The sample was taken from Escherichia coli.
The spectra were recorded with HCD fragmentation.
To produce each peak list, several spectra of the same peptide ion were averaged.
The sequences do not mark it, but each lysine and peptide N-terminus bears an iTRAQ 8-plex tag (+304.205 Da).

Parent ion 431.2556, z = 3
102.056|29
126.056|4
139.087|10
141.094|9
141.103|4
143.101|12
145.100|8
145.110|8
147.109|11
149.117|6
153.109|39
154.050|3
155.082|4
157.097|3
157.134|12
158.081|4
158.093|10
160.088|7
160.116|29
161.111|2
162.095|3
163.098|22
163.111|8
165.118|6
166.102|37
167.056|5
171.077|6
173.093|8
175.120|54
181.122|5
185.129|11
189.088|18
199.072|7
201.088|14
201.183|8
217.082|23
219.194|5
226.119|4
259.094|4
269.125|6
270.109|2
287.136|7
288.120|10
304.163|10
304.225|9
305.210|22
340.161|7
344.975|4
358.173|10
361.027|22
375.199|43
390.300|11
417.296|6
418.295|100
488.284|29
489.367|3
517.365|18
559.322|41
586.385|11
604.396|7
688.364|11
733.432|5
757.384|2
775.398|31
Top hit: LVSEALAER
Conf.: confident, 99%
Modified residues: only the fixed ones; Calculated mass: 1290.7450 Da; Matched intensity: 62%; Bond coverage: 8 of 8; Source protein: Aerobic glycerol-3-phosphate dehydrogenase (glpD, P13035); Position in protein: 63-71; Stretches of unproven order: none
Peak assignments: 418.295 is b(1)+, 175.120 is y(1)+, 375.199 is y(3)+, 559.322 is y(5)+, 775.398 is y(7)+, 102.056 is imm(E), 488.284 is y(4)+, 217.082 is int SE, 305.210 is tag ion, 189.088 is int SE-CO, 517.365 is b(2)+, 201.088 is int EA, 157.134 is int AL-CO, 586.385 is b(3)-H2O+, 390.300 is a(1)+, 688.364 is y(6)+, 185.129 is int AL, 288.120 is int SEA, 358.173 is y(3)-NH3+, 158.093 is y(1)-NH3+, 304.163 is y(2)+, 173.093 is int EA-CO, 287.136 is y(2)-NH3+, 199.072 is int SE-H2O, 604.396 is b(3)+, 489.367 is a(2)+, 757.384 is y(7)-H2O+, 270.109 is int SEA-H2O